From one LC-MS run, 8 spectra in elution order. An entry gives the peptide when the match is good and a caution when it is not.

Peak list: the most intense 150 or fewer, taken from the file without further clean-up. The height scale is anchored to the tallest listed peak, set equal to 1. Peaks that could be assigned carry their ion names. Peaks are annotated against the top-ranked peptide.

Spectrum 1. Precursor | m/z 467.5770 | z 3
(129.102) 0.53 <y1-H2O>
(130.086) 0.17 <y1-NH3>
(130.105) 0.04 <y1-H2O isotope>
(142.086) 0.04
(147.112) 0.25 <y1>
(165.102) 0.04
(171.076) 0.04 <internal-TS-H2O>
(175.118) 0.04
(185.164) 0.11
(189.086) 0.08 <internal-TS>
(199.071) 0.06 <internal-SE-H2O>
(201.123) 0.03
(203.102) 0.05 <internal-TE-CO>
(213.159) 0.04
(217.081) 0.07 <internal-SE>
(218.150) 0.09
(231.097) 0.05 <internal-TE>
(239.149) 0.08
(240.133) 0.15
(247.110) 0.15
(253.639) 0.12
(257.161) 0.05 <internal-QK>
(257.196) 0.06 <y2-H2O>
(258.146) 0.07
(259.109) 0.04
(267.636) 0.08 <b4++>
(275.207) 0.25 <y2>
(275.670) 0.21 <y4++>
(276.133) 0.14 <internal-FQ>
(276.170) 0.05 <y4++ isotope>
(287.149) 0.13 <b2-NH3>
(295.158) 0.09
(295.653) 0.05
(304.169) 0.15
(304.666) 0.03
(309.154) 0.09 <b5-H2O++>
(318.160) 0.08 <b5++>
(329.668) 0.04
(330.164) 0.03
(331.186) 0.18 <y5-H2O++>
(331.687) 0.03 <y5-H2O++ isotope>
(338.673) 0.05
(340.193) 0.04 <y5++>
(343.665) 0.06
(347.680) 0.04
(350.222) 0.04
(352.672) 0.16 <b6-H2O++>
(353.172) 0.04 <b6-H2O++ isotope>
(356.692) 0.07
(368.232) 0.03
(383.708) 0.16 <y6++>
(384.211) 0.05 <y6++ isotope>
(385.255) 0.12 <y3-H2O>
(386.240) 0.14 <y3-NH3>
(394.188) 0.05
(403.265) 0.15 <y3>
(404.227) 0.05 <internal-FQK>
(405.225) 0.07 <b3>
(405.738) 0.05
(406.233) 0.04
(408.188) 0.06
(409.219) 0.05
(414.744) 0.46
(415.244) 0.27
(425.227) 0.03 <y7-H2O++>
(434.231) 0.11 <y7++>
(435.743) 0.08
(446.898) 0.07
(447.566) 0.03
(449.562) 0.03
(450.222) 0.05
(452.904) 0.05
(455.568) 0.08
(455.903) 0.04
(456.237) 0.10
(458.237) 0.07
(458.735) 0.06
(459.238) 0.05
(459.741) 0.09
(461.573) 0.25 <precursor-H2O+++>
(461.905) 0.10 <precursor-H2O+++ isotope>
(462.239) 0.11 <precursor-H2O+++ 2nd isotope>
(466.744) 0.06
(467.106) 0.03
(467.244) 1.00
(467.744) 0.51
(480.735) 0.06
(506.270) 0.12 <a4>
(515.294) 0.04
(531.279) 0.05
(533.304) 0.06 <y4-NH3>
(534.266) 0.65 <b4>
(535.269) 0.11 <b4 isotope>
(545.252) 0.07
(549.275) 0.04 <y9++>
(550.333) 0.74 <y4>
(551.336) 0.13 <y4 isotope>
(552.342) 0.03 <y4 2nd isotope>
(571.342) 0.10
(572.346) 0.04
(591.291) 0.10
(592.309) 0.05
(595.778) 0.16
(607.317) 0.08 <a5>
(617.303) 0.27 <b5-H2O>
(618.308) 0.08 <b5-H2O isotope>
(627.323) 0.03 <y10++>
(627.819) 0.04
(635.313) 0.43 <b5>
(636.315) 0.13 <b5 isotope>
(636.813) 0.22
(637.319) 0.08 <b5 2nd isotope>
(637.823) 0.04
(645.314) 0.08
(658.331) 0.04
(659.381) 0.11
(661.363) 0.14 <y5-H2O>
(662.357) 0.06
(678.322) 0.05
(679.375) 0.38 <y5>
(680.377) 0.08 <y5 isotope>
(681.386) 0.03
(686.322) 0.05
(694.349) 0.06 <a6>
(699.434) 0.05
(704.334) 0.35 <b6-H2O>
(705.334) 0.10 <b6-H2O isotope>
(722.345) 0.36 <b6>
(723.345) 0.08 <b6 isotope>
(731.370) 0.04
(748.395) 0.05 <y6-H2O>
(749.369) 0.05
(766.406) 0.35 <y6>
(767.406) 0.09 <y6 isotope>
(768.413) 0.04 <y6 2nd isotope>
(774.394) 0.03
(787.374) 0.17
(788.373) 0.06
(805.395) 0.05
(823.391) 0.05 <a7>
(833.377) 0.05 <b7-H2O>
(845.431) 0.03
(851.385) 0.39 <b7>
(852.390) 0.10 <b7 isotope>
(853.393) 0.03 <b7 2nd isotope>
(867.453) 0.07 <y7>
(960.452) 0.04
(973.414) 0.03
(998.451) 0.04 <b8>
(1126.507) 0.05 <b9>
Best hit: FRTETSEFQKK
Reliability: 99%
PTMs: none; Error: -0.3 ppm; Residues whose order the peaks leave open: none

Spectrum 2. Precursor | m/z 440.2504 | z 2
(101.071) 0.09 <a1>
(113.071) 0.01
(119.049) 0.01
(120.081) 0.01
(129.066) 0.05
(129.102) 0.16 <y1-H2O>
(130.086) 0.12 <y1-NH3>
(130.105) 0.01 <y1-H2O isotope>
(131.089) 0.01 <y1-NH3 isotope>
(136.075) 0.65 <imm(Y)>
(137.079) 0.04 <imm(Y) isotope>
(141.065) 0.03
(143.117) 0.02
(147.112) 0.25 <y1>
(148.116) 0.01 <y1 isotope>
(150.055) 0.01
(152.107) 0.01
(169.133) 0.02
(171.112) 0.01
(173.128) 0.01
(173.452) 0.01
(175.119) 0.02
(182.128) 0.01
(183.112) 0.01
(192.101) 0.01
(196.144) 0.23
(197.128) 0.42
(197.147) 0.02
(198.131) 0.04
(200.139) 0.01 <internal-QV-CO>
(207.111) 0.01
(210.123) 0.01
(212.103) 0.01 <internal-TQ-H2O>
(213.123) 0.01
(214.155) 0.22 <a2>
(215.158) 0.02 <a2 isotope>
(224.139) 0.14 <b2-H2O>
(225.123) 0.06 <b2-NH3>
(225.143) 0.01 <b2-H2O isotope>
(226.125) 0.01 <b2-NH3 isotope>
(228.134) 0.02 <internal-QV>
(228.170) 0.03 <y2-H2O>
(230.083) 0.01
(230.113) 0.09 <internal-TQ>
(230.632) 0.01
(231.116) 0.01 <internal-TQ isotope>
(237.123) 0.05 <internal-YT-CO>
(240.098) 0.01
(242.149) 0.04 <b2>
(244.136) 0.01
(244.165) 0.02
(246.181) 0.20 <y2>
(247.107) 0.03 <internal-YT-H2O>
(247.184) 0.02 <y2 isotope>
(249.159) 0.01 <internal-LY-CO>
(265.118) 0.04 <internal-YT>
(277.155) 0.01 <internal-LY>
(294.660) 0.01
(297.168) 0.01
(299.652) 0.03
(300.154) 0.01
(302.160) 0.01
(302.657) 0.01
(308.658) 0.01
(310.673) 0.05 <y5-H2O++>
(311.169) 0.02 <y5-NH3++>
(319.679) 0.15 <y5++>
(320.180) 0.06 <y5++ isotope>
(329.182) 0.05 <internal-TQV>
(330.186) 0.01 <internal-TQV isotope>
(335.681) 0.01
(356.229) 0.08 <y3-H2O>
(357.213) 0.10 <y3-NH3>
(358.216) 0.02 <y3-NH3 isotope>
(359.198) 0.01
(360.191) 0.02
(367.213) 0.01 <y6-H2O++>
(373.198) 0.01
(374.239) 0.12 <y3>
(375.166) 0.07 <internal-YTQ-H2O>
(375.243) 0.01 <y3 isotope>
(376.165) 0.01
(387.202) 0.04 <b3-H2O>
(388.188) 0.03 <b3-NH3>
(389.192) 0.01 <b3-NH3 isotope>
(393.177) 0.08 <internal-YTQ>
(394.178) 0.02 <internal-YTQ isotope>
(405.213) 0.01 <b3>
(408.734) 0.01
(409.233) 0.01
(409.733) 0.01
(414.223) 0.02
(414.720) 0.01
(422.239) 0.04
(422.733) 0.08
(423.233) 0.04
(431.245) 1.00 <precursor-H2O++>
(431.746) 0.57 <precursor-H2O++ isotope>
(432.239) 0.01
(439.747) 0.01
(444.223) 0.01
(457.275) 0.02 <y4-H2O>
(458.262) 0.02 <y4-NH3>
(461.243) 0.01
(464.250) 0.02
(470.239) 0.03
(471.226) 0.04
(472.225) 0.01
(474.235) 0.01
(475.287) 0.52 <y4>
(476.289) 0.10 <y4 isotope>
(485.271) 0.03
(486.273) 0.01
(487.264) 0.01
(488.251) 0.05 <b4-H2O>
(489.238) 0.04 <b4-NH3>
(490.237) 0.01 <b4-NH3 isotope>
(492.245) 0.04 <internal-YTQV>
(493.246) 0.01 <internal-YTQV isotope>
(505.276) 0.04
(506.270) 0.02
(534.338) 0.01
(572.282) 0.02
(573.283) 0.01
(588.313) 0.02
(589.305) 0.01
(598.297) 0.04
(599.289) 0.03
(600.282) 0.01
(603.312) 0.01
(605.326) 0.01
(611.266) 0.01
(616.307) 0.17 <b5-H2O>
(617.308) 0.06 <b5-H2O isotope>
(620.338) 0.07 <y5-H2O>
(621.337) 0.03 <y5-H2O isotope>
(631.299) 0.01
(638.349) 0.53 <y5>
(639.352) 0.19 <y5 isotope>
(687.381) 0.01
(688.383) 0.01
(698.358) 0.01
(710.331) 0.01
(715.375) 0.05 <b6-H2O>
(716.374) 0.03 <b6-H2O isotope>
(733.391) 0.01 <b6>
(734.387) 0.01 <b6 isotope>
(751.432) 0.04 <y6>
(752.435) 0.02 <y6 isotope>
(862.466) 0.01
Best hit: QLYTQVK
Reliability: 99%
PTMs: none; Error: +0.1 ppm; Residues whose order the peaks leave open: none

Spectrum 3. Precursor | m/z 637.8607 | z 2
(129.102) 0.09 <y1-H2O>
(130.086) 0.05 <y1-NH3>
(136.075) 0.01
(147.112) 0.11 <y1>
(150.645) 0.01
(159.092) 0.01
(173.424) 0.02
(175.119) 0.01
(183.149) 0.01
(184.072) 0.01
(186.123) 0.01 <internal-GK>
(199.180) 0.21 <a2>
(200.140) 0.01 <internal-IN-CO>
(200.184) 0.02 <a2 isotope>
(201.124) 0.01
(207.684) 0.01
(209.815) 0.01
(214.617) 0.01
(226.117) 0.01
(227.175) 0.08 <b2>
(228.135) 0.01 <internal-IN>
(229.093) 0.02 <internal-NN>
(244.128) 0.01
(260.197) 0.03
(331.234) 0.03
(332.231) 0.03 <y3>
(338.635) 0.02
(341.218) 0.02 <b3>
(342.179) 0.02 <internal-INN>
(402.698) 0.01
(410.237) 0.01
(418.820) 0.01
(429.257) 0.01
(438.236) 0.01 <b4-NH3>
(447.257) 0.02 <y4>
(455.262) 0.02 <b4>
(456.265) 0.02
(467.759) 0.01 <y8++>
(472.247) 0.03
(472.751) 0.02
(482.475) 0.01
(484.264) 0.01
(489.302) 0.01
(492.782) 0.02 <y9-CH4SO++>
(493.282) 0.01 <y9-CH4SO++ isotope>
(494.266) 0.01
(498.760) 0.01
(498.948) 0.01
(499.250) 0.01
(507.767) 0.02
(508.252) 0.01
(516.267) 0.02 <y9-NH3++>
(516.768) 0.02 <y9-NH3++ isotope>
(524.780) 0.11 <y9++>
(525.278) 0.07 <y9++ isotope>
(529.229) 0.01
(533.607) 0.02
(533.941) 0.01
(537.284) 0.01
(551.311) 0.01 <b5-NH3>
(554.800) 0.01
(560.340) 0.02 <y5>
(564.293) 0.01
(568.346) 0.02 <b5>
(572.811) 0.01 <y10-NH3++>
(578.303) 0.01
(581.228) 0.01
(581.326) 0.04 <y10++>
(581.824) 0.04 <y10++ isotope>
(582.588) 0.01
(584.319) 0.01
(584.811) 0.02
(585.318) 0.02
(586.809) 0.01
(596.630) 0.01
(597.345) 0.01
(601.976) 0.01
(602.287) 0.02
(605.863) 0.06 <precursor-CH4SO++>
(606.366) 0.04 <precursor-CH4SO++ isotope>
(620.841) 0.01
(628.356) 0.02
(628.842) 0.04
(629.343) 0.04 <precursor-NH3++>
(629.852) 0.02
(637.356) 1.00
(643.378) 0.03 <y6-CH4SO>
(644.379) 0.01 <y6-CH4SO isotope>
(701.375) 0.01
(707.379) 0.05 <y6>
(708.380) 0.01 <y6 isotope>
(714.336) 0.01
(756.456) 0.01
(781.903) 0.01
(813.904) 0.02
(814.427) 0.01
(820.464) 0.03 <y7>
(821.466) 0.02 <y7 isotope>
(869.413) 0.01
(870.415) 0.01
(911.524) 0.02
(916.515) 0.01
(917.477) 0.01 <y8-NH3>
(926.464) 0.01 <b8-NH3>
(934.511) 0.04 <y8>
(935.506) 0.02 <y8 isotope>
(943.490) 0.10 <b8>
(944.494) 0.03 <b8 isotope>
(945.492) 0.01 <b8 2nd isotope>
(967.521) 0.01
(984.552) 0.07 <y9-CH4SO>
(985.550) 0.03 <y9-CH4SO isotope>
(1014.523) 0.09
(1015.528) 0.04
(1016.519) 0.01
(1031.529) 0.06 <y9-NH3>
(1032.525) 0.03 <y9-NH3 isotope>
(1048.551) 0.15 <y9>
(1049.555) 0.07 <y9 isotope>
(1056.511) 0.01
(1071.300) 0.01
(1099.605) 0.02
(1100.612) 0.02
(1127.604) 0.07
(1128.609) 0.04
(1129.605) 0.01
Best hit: LINNIM(ox)LDGKK
Reliability: 99%
PTMs: oxidation on M6; Error: +0.3 ppm; Residues whose order the peaks leave open: G9-K10

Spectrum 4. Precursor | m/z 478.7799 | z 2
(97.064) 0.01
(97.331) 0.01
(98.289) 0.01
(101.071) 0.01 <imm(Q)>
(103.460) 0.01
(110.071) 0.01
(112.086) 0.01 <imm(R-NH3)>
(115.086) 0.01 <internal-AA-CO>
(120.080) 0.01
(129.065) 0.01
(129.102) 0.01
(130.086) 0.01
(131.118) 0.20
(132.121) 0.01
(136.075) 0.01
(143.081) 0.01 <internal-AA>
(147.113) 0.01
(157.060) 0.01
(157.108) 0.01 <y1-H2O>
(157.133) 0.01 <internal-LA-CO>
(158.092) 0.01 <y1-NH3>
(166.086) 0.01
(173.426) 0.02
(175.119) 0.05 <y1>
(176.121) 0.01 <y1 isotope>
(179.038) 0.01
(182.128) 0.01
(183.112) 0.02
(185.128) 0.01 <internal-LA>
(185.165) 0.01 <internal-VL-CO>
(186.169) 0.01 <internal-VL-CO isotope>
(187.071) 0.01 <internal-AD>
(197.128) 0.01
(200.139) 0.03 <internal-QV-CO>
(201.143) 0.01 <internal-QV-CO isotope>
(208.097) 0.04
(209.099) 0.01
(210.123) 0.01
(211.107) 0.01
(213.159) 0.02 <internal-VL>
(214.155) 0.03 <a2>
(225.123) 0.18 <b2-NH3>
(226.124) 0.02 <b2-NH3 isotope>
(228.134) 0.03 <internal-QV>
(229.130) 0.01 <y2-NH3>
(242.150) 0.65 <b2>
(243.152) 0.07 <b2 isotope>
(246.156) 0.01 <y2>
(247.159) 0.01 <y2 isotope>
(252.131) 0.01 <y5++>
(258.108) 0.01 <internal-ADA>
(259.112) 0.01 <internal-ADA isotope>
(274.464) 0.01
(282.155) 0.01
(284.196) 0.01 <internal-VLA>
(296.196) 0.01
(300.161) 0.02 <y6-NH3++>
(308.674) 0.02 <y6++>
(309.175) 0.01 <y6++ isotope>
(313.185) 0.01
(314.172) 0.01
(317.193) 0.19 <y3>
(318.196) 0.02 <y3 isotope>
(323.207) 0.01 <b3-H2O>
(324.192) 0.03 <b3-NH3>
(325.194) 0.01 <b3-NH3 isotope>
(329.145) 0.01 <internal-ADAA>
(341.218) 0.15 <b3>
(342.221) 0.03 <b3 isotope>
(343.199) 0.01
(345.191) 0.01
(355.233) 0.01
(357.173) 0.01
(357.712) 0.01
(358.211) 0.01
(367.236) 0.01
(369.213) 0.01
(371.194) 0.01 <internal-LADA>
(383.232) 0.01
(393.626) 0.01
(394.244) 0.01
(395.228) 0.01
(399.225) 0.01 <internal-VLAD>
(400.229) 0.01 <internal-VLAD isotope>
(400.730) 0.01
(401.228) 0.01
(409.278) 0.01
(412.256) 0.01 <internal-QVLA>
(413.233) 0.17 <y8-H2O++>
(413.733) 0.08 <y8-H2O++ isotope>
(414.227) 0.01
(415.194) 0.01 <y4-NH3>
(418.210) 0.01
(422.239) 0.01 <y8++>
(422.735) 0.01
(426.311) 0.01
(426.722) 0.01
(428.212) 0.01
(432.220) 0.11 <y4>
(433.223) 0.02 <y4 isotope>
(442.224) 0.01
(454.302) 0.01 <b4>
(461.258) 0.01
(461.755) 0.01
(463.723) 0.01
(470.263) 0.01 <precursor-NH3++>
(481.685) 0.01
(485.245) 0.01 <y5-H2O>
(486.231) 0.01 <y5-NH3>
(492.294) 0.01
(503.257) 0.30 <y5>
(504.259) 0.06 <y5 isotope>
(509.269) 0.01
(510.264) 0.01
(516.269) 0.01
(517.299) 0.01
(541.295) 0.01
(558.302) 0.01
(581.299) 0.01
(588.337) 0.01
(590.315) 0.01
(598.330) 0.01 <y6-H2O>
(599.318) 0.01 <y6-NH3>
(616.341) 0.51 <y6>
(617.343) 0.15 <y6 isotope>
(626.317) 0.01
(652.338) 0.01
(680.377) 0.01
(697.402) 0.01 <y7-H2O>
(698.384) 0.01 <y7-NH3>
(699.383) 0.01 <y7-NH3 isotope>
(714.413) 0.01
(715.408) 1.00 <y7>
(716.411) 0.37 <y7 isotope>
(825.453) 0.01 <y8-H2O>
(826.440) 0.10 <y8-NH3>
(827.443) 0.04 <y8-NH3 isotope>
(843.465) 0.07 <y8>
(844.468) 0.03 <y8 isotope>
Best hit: IQVLADAAR
Reliability: 99%
PTMs: none; Error: +0.2 ppm; Species: Enterocloster citroniae; Residues whose order the peaks leave open: none

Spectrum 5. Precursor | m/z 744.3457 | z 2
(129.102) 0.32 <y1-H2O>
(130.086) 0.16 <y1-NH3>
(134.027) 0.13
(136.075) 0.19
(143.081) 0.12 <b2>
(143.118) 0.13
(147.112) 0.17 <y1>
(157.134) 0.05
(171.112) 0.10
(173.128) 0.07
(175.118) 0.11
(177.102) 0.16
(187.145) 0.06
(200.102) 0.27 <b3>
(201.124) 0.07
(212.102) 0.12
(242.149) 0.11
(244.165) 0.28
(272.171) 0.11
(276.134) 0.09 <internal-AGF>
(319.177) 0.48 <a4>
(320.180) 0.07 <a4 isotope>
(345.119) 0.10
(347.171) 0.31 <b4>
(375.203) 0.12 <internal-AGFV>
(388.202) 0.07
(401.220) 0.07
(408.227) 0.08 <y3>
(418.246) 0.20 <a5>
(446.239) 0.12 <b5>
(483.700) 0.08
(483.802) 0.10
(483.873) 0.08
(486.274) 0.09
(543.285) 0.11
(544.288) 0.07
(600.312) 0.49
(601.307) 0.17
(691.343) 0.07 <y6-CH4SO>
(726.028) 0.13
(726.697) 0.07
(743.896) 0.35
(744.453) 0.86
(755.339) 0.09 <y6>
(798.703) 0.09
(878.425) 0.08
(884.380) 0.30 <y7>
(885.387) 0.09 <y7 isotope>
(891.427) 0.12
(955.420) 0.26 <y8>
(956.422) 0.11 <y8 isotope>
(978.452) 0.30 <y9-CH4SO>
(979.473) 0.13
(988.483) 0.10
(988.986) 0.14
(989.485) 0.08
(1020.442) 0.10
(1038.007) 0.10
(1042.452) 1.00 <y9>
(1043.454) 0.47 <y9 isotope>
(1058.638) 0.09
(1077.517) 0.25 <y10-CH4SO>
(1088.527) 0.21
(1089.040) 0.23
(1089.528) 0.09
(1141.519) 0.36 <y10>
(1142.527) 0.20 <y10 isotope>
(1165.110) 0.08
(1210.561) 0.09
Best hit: AAGFVSAEEM(ox)ANFK
Reliability: 99%
PTMs: oxidation on M10; Error: +0.4 ppm; Species: [Clostridium] asparagiforme; Residues whose order the peaks leave open: E9-A11, N12-F13

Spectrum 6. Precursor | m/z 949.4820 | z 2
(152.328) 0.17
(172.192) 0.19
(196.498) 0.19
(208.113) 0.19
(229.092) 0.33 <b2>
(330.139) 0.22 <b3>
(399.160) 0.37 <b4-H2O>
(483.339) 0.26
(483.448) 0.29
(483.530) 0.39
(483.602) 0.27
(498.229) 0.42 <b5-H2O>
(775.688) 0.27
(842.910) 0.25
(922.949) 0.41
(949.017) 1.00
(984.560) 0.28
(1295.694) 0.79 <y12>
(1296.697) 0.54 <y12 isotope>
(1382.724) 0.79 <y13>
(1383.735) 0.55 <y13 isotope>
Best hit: NNTSVSPDVIQSANLNPK
Reliability: 90%
PTMs: none; Error: -2.5 ppm; Species: [Clostridium] asparagiforme; Residues whose order the peaks leave open: S4-V5, P7-K18

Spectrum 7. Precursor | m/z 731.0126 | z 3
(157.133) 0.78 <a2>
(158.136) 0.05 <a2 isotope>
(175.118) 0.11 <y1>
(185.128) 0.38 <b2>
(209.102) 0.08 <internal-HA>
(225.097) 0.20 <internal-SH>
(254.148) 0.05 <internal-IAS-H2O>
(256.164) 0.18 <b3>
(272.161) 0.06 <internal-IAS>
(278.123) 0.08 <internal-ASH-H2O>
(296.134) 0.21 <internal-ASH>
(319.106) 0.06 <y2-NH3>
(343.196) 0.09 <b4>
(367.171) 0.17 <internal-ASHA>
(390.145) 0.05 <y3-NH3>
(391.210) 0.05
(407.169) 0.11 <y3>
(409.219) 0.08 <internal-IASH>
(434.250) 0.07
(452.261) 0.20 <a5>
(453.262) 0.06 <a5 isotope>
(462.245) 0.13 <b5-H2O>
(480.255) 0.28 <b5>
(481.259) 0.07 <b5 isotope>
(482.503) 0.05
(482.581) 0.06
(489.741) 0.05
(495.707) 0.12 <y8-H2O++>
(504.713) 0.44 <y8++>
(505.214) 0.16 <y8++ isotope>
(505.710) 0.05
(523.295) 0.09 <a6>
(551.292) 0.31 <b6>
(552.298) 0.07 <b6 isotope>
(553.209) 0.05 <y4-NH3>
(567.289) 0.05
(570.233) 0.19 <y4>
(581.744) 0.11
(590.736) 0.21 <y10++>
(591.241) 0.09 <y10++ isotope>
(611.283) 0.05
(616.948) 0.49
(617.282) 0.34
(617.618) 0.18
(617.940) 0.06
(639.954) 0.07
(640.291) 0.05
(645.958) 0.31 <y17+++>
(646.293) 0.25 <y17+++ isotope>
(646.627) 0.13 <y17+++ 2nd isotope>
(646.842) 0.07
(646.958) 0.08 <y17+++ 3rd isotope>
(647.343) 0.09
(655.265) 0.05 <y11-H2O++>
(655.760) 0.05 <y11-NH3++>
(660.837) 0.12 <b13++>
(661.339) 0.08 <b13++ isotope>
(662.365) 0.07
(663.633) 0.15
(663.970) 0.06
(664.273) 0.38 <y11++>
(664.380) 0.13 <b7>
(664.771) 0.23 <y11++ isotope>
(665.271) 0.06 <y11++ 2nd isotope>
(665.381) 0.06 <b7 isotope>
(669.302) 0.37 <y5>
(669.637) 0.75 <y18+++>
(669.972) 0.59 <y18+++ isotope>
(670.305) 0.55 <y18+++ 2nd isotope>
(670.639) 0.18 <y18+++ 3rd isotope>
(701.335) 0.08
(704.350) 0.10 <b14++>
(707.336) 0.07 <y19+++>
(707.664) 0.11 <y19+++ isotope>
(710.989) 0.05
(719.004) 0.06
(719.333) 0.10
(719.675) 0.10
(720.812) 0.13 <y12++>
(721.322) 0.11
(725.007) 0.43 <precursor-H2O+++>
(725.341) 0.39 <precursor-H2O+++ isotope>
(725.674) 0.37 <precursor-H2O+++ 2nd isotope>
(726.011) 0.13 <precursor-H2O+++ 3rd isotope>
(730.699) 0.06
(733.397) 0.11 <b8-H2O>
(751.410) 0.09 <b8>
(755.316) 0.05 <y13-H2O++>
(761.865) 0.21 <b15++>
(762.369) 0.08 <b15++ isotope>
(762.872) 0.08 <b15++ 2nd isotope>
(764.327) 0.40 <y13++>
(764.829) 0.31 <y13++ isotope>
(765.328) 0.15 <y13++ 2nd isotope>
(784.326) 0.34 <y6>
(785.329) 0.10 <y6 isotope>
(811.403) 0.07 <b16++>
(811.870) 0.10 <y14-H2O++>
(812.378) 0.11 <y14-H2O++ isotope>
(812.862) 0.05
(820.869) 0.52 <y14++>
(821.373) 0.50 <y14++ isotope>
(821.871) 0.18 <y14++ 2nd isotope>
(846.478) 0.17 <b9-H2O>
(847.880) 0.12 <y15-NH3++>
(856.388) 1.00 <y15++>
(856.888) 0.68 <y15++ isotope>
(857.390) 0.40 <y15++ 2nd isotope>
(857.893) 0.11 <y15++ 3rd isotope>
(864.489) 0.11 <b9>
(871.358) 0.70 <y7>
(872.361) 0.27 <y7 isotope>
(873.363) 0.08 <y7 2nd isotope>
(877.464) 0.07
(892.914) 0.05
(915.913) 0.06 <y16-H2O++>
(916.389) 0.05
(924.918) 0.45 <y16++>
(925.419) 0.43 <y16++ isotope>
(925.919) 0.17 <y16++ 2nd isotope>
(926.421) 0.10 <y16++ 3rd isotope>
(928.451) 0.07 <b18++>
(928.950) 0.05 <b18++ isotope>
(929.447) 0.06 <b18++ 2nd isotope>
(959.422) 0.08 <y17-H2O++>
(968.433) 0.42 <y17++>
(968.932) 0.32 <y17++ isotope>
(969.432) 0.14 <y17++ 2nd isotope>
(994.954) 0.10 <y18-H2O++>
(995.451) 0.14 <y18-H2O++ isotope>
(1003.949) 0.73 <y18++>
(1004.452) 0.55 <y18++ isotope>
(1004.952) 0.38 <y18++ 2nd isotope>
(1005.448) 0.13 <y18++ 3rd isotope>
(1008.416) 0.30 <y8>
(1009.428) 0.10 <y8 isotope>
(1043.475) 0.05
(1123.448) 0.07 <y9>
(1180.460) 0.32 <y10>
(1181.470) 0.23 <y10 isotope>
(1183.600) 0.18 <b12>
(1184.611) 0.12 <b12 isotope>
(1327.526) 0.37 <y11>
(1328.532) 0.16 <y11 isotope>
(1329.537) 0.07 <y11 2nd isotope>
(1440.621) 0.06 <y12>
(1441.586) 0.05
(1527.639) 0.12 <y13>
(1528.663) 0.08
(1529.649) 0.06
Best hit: AIASHALSIFGDHSDVYAC[+58.0055]R
Reliability: 45%
Close rivals: ALASHALSIFGDHSDVYAC[+58.0055]R [45%]
These differ only by I and L, which have the same mass.

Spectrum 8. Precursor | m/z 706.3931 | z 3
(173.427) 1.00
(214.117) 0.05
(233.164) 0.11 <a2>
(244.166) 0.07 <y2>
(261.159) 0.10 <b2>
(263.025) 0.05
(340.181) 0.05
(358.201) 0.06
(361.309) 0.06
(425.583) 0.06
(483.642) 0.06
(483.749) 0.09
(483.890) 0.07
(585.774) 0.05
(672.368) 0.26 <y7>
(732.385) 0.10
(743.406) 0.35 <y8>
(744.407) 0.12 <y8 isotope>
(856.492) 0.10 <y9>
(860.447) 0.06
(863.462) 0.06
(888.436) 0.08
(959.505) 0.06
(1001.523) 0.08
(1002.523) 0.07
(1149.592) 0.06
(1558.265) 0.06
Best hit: IFPALTVYENLIAGSLGNPK
Reliability: 90%
PTMs: none; Error: +0.3 ppm; Residues whose order the peaks leave open: I1-F2, P3-L11, G14-N18, P19-K20

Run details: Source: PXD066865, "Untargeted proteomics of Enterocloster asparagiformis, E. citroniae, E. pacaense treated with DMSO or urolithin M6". Recorded for this sample: material: cell lysate; treatment: vehicle (DMSO); time: 4 h. Peptides were generated by digestion with trypsin. The mass spectrometer used for acquisition was Orbitrap Fusion.